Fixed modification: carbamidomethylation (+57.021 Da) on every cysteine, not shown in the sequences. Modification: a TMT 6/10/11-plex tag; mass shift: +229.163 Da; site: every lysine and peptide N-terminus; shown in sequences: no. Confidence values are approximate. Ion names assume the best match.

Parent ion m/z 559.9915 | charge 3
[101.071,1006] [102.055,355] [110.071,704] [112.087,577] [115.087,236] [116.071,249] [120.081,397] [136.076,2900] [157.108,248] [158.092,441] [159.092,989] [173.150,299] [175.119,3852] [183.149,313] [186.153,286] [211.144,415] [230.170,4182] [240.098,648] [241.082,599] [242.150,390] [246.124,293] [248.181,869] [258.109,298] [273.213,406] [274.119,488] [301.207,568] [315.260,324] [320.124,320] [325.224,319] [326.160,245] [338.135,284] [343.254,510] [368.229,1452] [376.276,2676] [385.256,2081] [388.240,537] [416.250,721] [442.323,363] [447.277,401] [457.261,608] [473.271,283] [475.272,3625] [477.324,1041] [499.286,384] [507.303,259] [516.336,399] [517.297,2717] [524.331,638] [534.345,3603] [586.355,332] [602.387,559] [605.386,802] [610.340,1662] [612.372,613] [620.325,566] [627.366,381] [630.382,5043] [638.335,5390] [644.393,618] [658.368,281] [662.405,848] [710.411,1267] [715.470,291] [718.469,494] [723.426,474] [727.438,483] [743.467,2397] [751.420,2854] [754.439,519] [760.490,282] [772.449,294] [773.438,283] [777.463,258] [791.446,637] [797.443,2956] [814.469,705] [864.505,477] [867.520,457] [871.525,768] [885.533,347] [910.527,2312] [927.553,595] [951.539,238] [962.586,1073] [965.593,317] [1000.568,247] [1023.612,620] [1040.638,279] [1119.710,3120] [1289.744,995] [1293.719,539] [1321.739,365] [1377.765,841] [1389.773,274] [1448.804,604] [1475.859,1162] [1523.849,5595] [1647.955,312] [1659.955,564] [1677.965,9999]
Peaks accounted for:
175.119  y1
385.256  y3
727.438  y5
814.469  y6
927.553  y7
1040.638  y8
1377.765  y11
301.207  b1
388.240  b2
475.272  b3
638.335  b4
751.420  b5
864.505  b6
951.539  b7
1293.719  b9
157.108  y1-H2O
158.092  y1-NH3
368.229  y3-NH3
524.331  y4-NH3
710.411  y5-NH3
797.443  y6-NH3
910.527  y7-NH3
1023.612  y8-NH3
457.261  b3-H2O
620.325  b4-H2O
273.213  a1
447.277  a3
610.340  a4
723.426  a5
1677.965  parent
320.124  int. SSY-H2O
338.135  int. SSY
112.087  imm R-NH3
136.076  imm Y
159.092  imm W
230.170  cleaved tag
Suggested sequence: ASSYILSWRPLR, 0.99
Modifications: only the fixed ones | Calculated monoisotopic mass: 1676.9565 Da | Cleavages seen: 9 of 11

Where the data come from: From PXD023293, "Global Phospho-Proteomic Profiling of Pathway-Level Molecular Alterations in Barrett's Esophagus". Sample origin: Homo sapiens. Sample conditions: material: esophageal biopsy; multiplexed: Barrett's esophagus, paired adjacent normal and non-Barrett's control biopsies. Proteins were digested with trypsin. Measurements were performed with Q Exactive HF-X as the instrument. Peaks come from MaxQuant's processed lists, in which most multiply charged fragments are given as 1+.